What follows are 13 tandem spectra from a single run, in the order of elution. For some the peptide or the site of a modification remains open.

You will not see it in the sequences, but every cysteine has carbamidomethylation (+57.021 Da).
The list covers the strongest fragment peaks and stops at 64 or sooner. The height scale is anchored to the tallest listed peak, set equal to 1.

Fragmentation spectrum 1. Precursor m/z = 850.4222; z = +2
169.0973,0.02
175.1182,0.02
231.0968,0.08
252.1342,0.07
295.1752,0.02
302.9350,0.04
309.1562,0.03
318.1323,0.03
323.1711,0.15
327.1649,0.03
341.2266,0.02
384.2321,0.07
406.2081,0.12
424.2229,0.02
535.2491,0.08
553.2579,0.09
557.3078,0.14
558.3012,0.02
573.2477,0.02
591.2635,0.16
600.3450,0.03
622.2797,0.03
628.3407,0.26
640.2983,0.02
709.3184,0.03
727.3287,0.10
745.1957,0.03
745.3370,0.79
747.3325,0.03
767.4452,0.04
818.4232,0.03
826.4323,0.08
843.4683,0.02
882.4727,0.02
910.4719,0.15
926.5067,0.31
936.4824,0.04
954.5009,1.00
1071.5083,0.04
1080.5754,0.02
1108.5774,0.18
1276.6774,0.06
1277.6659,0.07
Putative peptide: ALRSEAPTQPGPATESS picked at isotope +1 [probable]
Explained intensity: 80%
Organism: Frankia alni
Assigned peaks: 591.2635 -> y6+, 745.3370 -> y8+, 1071.5083 -> y11+, 341.2266 -> b3+, 557.3078 -> b5+, 628.3407 -> b6+, 826.4323 -> b8+, 954.5009 -> b9+, 1108.5774 -> b11+, 1276.6774 -> b13+, 573.2477 -> y6-H2O+, 727.3287 -> y8-H2O+, 936.4824 -> b9-H2O+, 600.3450 -> a6+, 926.5067 -> a9+, 1080.5754 -> a11+, 169.0973 -> int AP, 231.0968 -> int TE, 252.1342 -> int PGP, 309.1562 -> int PTQ-H2O, 318.1323 -> int TES, 323.1711 -> int PGPA, 327.1649 -> int PTQ, 424.2229 -> int PTQP

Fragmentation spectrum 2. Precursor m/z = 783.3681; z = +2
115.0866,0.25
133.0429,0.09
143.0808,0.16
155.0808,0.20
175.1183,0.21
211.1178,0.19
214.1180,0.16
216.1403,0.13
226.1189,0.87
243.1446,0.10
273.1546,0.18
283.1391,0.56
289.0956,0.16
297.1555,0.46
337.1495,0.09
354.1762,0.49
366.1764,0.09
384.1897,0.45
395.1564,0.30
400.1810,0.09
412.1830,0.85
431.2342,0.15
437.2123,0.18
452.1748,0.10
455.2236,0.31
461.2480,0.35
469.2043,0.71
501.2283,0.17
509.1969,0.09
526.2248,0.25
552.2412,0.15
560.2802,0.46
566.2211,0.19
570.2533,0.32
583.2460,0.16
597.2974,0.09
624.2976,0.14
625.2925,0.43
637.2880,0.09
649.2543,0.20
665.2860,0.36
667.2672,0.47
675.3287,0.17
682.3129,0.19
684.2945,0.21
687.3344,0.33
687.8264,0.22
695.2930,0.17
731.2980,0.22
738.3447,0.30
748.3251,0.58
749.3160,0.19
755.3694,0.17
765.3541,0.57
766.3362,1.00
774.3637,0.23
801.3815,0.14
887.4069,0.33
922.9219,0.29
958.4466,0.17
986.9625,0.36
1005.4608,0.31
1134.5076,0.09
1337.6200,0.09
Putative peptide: ARYEQELDEAQGR picked at isotope +1 [possible]
Assigned peaks: 175.1183 -> y1+, 431.2342 -> y4+, 560.2802 -> y5+, 1337.6200 -> y11+, 1005.4608 -> b8+, 1134.5076 -> b9+, 738.3447 -> y12-H2O++, 211.1178 -> b2-NH3+, 437.2123 -> b7-NH3++, 774.3637 -> prec-NH3++

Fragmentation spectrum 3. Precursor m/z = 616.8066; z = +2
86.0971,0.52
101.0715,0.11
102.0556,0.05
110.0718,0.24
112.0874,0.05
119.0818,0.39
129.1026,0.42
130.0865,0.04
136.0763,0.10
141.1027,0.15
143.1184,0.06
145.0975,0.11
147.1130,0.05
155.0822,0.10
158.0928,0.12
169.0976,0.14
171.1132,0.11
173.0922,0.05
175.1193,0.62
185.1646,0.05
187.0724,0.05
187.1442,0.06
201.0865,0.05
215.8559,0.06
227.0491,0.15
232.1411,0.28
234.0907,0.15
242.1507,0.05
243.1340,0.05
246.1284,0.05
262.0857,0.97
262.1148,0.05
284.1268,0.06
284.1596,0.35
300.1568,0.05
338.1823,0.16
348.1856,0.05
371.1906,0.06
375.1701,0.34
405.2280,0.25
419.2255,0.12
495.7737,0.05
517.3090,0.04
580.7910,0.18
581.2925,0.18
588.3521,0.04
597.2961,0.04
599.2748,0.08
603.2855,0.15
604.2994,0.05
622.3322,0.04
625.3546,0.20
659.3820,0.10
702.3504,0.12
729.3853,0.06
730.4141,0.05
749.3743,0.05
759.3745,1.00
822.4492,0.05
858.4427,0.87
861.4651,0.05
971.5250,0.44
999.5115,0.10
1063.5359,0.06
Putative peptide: APGEM[Oxidation]AAALASAR picked at isotope +1 [probable]
Explained intensity: 21%
Organism: Frankia alni
Assigned peaks: 175.1193 -> y1+, 517.3090 -> y5+, 588.3521 -> y6+, 659.3820 -> y7+, 730.4141 -> y8+, 1063.5359 -> y11+, 580.7910 -> y12++, 169.0976 -> b2+, 158.0928 -> y1-NH3+, 141.1027 -> a2+, 86.0971 -> immonium L/I, 102.0556 -> immonium E, 112.0874 -> immonium R-NH3, 581.2925 -> y12++ iso1

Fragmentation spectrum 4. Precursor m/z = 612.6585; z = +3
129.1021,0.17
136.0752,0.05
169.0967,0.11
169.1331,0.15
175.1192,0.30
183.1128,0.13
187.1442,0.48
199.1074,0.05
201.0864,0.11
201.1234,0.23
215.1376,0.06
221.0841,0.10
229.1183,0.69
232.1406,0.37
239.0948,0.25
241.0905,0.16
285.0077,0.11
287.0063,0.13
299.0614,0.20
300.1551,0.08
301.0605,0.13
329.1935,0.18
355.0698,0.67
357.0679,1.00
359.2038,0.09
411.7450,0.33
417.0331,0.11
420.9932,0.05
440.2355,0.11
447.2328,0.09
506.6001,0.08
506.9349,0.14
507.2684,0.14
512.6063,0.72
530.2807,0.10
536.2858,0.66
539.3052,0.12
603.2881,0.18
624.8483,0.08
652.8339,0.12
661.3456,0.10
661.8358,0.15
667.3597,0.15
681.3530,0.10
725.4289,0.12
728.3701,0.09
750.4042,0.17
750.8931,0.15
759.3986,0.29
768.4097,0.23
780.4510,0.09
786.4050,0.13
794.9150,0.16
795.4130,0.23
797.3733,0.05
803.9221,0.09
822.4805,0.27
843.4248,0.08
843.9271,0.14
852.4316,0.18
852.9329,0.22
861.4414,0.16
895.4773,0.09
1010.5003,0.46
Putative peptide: LDAPVTLHVDRDRDGR picked at isotope +1 [likely]
Assigned peaks: 175.1192 -> y1+, 232.1406 -> y2+, 768.4097 -> y13++, 512.6063 -> y13+++, 803.9221 -> y14++, 536.2858 -> y14+++, 861.4414 -> y15++, 229.1183 -> b2+, 300.1551 -> b3+, 661.3456 -> y11-H2O++, 661.8358 -> y11-NH3++, 759.3986 -> y13-H2O++, 794.9150 -> y14-H2O++, 795.4130 -> y14-NH3++, 852.4316 -> y15-H2O++, 852.9329 -> y15-NH3++, 201.1234 -> a2+

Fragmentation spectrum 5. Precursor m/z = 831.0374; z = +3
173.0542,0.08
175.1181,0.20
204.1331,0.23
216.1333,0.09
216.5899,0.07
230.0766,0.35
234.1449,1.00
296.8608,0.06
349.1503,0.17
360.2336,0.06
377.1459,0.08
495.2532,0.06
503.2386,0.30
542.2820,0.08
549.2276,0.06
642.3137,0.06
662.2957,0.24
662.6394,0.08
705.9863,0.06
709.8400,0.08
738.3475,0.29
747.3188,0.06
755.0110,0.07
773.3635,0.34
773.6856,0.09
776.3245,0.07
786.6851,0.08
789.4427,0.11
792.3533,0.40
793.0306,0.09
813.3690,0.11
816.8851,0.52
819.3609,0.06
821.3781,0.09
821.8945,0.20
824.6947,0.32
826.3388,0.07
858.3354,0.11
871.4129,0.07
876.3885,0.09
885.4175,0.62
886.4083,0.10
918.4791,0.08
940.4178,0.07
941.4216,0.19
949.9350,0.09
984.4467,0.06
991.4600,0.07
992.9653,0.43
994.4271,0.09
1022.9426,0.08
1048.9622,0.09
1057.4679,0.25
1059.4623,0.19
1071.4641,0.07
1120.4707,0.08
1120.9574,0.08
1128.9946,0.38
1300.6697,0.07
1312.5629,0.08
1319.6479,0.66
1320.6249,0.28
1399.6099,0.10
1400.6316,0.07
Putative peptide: DGGFESQHSGSVSRPWGSEGPDSK picked at isotope +1 [confident]
Explained intensity: 57%
Organism: Frankia alni
Assigned peaks: 234.1449 -> y2+, 503.2386 -> y5+, 1059.4623 -> y10+, 773.3635 -> y15++, 816.8851 -> y16++, 885.4175 -> y17++, 992.9653 -> y19++, 1057.4679 -> y20++, 792.3533 -> y23+++, 173.0542 -> b2+, 230.0766 -> b3+, 377.1459 -> b4+, 858.3354 -> b8+, 886.4083 -> b17++, 994.4271 -> b19++, 1022.9426 -> b20++, 1071.4641 -> b21++, 1128.9946 -> b22++, 216.1333 -> y2-H2O+, 984.4467 -> y19-NH3++, 1048.9622 -> y20-NH3++, 1120.4707 -> b22-NH3++, 349.1503 -> a4+, 824.6947 -> prec-H2O+++

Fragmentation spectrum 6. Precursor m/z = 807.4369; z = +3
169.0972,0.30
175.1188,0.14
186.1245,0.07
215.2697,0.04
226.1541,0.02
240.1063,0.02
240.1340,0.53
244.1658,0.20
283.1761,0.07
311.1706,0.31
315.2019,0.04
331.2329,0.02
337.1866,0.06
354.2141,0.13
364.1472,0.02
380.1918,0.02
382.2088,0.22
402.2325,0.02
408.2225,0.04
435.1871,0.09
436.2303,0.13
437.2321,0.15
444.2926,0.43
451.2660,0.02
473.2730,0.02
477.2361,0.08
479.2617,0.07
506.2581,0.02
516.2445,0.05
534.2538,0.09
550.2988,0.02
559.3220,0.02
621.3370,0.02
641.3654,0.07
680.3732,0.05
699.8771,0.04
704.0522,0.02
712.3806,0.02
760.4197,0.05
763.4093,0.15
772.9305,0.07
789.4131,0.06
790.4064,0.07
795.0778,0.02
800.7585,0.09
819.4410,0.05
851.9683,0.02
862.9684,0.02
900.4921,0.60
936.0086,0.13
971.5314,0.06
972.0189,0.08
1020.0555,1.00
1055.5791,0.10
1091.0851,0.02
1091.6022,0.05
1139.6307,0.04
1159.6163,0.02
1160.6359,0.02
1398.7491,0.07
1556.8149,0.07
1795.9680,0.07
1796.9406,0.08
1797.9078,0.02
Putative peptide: AAPAAPAAPSAPARPAAPTAAPAASAPK [confident]
Explained intensity: 64%
Organism: Frankia alni
Assigned peaks: 244.1658 -> y2+, 315.2019 -> y3+, 402.2325 -> y4+, 473.2730 -> y5+, 641.3654 -> y7+, 772.9305 -> y17++, 851.9683 -> y19++, 900.4921 -> y20++, 936.0086 -> y21++, 971.5314 -> y22++, 1020.0555 -> y23++, 1055.5791 -> y24++, 1091.0851 -> y25++, 1139.6307 -> y26++, 240.1340 -> b3+, 311.1706 -> b4+, 382.2088 -> b5+, 479.2617 -> b6+, 550.2988 -> b7+, 621.3370 -> b8+, 819.4410 -> b19++, 226.1541 -> y2-H2O+, 680.3732 -> y15-NH3++, 283.1761 -> a4+, 354.2141 -> a5+, 451.2660 -> a6+, 169.0972 -> int AP, 337.1866 -> int PAAP, 408.2225 -> int PAAPA

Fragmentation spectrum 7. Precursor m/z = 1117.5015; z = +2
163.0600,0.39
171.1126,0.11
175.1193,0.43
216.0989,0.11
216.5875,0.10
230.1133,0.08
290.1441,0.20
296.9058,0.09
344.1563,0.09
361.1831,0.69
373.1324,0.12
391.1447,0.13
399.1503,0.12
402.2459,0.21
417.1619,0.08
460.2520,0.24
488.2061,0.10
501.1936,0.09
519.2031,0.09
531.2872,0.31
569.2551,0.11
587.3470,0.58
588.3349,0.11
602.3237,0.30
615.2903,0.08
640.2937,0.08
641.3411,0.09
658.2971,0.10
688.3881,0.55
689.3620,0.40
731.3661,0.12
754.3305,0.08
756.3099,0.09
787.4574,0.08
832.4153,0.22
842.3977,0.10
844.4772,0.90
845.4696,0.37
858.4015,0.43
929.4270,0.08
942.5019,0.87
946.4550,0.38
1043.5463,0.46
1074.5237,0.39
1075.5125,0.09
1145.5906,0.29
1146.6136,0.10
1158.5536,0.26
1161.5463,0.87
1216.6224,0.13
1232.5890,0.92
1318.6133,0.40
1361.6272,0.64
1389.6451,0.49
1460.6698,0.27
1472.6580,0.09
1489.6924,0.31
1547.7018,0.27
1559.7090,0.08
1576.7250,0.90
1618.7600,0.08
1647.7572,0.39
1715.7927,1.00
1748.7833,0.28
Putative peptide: AVADETASQEASQNTEAAVADR [probable]
Explained intensity: 46%
Organism: Frankia alni
Assigned peaks: 175.1193 -> y1+, 290.1441 -> y2+, 361.1831 -> y3+, 460.2520 -> y4+, 531.2872 -> y5+, 602.3237 -> y6+, 731.3661 -> y7+, 832.4153 -> y8+, 946.4550 -> y9+, 1074.5237 -> y10+, 1161.5463 -> y11+, 1232.5890 -> y12+, 1361.6272 -> y13+, 1489.6924 -> y14+, 1576.7250 -> y15+, 1647.7572 -> y16+, 1748.7833 -> y17+, 171.1126 -> b2+, 658.2971 -> b7+, 344.1563 -> y3-NH3+, 929.4270 -> y9-NH3+, 1472.6580 -> y14-NH3+, 1559.7090 -> y15-NH3+, 569.2551 -> b6-H2O+, 640.2937 -> b7-H2O+, 216.0989 -> int SQ, 417.1619 -> int ADET

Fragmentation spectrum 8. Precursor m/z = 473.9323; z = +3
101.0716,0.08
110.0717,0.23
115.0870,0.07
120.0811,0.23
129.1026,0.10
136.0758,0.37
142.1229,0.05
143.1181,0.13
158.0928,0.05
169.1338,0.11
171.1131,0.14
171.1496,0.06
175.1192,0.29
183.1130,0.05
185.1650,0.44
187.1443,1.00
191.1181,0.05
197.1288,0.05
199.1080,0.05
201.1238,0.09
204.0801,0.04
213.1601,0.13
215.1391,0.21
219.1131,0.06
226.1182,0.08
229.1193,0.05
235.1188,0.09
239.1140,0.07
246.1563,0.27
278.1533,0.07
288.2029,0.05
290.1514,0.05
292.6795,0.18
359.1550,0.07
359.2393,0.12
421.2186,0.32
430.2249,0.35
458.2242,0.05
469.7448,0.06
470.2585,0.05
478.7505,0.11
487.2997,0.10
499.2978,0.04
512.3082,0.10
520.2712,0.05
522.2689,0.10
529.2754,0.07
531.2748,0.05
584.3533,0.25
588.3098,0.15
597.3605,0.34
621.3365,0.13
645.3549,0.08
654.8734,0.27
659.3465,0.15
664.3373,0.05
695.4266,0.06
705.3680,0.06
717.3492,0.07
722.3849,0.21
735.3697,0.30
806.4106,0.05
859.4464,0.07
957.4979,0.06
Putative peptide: EKTLAEYPQIAR picked at isotope +1 [probable]
Explained intensity: 19%
Organism: Frankia alni
Assigned peaks: 175.1192 -> y1+, 246.1563 -> y2+, 359.2393 -> y3+, 487.2997 -> y4+, 584.3533 -> y5+, 292.6795 -> y5++, 158.0928 -> y1-NH3+, 458.2242 -> b8-NH3++, 101.0716 -> immonium Q, 136.0758 -> immonium Y

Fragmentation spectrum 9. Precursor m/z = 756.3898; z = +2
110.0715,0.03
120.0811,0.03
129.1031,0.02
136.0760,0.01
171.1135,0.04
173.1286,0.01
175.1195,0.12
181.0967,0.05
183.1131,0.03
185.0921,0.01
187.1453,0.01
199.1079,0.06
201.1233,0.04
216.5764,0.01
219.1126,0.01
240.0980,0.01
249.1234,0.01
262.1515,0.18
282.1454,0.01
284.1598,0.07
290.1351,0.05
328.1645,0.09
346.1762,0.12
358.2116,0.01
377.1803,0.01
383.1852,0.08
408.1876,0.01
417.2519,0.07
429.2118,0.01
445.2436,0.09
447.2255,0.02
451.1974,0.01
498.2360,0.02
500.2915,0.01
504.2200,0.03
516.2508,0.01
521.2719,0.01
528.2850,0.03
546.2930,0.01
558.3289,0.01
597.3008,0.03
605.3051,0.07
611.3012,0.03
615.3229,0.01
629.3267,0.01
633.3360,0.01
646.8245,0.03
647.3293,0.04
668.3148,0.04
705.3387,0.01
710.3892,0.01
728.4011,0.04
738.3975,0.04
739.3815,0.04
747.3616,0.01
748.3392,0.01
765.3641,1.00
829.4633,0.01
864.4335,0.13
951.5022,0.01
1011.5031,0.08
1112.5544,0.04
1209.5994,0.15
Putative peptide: LSTPTFVPGPHDSR picked at isotope +1 [confident]
Explained intensity: 83%
Organism: Frankia alni
Assigned peaks: 175.1195 -> y1+, 262.1515 -> y2+, 377.1803 -> y3+, 611.3012 -> y5+, 668.3148 -> y6+, 765.3641 -> y7+, 383.1852 -> y7++, 864.4335 -> y8+, 1011.5031 -> y9+, 1112.5544 -> y10+, 1209.5994 -> y11+, 605.3051 -> y11++, 201.1233 -> b2+, 748.3392 -> y7-NH3+, 646.8245 -> y12-H2O++, 183.1131 -> b2-H2O+, 284.1598 -> b3-H2O+, 629.3267 -> b6-H2O+, 728.4011 -> b7-H2O+, 173.1286 -> a2+, 747.3616 -> prec-NH3++, 171.1135 -> int TP-CO, 181.0967 -> int TP-H2O, 199.1079 -> int TP, 249.1234 -> int TF, 328.1645 -> int PTF-H2O, 346.1762 -> int PTF, 445.2436 -> int PTFV, 447.2255 -> int TPTF, 504.2200 -> int PGPHD, 110.0715 -> immonium H, 120.0811 -> immonium F, 647.3293 -> y12-H2O++ iso1

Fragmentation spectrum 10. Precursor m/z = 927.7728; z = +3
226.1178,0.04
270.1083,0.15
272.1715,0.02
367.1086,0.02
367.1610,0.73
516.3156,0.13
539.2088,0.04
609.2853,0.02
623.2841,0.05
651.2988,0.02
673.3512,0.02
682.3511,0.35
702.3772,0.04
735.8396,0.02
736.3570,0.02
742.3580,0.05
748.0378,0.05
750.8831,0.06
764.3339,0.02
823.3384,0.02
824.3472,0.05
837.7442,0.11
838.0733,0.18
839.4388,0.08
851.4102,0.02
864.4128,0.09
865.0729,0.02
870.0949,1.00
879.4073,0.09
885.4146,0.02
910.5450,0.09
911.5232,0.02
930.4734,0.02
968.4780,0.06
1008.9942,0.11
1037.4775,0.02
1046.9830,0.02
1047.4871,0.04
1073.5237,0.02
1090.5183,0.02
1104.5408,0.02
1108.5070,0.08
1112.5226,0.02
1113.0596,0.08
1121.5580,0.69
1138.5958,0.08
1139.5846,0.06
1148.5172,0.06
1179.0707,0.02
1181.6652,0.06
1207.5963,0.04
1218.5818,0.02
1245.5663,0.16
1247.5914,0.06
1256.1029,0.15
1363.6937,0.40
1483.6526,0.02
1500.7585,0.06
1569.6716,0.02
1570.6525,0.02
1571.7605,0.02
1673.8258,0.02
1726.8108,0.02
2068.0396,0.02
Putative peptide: GDPPGDPQGTWTAHPQGLEHADELVR picked at isotope +1 [probable]
Explained intensity: 78%
Organism: Frankia alni
Assigned peaks: 516.3156 -> y4+, 702.3772 -> y6+, 839.4388 -> y7+, 968.4780 -> y8+, 1138.5958 -> y10+, 1363.6937 -> y12+, 682.3511 -> y12++, 1500.7585 -> y13+, 750.8831 -> y13++, 1008.9942 -> y18++, 1121.5580 -> y20++, 1179.0707 -> y21++, 1207.5963 -> y22++, 1256.1029 -> y23++, 837.7442 -> y23+++, 870.0949 -> y24+++, 270.1083 -> b3+, 367.1610 -> b4+, 539.2088 -> b6+, 673.3512 -> y12-H2O++, 742.3580 -> y13-NH3++, 1247.5914 -> y23-NH3++, 1245.5663 -> b24-NH3++, 226.1178 -> int PQ, 838.0733 -> y23+++ iso1

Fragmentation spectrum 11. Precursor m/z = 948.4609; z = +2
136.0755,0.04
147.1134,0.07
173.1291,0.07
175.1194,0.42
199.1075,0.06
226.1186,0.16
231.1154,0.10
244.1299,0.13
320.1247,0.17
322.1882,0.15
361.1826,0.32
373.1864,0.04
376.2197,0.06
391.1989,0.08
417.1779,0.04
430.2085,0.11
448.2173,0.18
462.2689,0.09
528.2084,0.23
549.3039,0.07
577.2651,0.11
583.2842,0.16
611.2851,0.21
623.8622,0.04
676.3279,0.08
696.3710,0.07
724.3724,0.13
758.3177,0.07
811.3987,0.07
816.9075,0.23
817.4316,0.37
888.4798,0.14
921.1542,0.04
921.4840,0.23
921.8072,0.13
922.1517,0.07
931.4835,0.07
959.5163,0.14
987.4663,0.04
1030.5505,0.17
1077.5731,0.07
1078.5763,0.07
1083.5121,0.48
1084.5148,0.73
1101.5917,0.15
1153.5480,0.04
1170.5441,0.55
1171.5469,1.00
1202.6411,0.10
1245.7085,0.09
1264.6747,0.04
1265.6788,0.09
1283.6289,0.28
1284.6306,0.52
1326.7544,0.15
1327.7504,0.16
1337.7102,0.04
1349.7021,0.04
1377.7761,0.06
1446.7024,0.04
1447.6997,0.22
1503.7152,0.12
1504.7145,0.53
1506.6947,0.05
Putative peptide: FDKGYISPYFVTDADR picked at isotope +2 [confident]
Explained intensity: 60%
Assigned peaks: 175.1194 -> y1+, 361.1826 -> y3+, 577.2651 -> y5+, 676.3279 -> y6+, 1083.5121 -> y9+, 1170.5441 -> y10+, 1283.6289 -> y11+, 1446.7024 -> y12+, 1503.7152 -> y13+, 391.1989 -> b3+, 448.2173 -> b4+, 611.2851 -> b5+, 724.3724 -> b6+, 811.3987 -> b7+, 373.1864 -> b3-H2O+, 430.2085 -> b4-H2O+, 696.3710 -> a6+, 462.2689 -> int KGYI, 136.0755 -> immonium Y, 1084.5148 -> y9+ iso1, 1171.5469 -> y10+ iso1, 1284.6306 -> y11+ iso1, 1447.6997 -> y12+ iso1, 1504.7145 -> y13+ iso1

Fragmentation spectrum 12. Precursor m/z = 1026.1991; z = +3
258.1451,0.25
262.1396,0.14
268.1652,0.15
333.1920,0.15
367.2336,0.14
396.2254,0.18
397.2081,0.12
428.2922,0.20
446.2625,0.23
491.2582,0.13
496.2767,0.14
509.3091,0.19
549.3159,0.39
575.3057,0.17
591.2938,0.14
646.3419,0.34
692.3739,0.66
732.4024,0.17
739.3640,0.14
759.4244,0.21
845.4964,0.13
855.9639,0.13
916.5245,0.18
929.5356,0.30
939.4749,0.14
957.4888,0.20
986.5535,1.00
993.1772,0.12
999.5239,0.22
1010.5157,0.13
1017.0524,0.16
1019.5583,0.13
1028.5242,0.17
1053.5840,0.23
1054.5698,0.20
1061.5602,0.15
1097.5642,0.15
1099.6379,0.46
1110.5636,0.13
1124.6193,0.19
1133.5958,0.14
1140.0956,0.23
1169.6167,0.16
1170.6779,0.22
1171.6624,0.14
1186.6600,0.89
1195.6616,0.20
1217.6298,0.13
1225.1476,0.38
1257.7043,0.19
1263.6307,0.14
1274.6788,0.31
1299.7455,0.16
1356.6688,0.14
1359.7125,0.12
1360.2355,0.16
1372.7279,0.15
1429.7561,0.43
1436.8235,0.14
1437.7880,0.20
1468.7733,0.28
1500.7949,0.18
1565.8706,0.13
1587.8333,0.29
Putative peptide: VPVAEQDASAAAAAQNICLAAHALGLASAWK picked at isotope +1 [confident]
Explained intensity: 22%
Organism: Frankia alni
Assigned peaks: 333.1920 -> y2+, 491.2582 -> y4+, 732.4024 -> y7+, 845.4964 -> y8+, 916.5245 -> y9+, 1053.5840 -> y10+, 1124.6193 -> y11+, 1195.6616 -> y12+, 1468.7733 -> y14+, 1054.5698 -> y21++, 1133.5958 -> y23++, 367.2336 -> b4+, 496.2767 -> b5+, 739.3640 -> b7+, 939.4749 -> y18-NH3++, 1010.5157 -> y20-NH3++, 1217.6298 -> y25-H2O++, 268.1652 -> int PVA, 397.2081 -> int PVAE

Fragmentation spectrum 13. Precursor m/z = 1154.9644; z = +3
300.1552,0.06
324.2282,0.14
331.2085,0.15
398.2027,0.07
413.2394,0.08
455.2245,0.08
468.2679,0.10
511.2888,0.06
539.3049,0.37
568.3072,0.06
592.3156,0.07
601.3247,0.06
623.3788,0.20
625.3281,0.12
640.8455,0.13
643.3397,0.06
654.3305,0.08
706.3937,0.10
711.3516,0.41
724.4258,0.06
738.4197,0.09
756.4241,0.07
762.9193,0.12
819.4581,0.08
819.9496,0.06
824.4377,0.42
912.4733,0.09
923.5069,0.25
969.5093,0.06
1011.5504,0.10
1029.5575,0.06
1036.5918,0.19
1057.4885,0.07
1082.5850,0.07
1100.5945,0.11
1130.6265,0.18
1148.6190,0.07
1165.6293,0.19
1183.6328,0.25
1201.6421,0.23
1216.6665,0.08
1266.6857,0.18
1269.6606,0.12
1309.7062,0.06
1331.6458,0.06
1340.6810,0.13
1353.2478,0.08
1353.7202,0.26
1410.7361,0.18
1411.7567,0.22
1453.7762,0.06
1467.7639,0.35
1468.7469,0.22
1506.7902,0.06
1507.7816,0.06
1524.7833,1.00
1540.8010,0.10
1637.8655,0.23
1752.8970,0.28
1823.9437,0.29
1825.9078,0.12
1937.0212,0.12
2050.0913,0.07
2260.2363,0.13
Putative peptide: IGLSGTGGLSSVATPILLADIGGGSTELVLGDAHGVR picked at isotope +2 [confident]
Explained intensity: 81%
Organism: Frankia alni
Assigned peaks: 331.2085 -> y3+, 468.2679 -> y4+, 539.3049 -> y5+, 654.3305 -> y6+, 711.3516 -> y7+, 824.4377 -> y8+, 923.5069 -> y9+, 1036.5918 -> y10+, 1165.6293 -> y11+, 1266.6857 -> y12+, 1353.7202 -> y13+, 1410.7361 -> y14+, 1467.7639 -> y15+, 1524.7833 -> y16+, 1637.8655 -> y17+, 1752.8970 -> y18+, 1823.9437 -> y19+, 912.4733 -> y19++, 1937.0212 -> y20+, 2050.0913 -> y21+, 2260.2363 -> y23+, 1130.6265 -> y23++, 1216.6665 -> y25++, 1309.7062 -> y27++, 1353.2478 -> y28++, 643.3397 -> b8+, 756.4241 -> b9+, 1029.5575 -> b12+, 1100.5945 -> b13+, 1201.6421 -> b14+, 1411.7567 -> b16+, 1506.7902 -> y16-H2O+, 511.2888 -> b6-H2O+, 568.3072 -> b7-H2O+, 625.3281 -> b8-H2O+, 738.4197 -> b9-H2O+, 1011.5504 -> b12-H2O+, 1082.5850 -> b13-H2O+, 1183.6328 -> b14-H2O+, 1148.6190 -> prec-NH3+++, 300.1552 -> int LAD, 324.2282 -> int PIL, 413.2394 -> int LLAD, 623.3788 -> int PILLAD, 1507.7816 -> y16-H2O+ iso1

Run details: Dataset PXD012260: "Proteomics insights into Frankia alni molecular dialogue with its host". Derived from Frankia alni ACN14a. Experimental condition: strain: ACN14a. For digestion, trypsin was used. Instrument of acquisition: Q Exactive.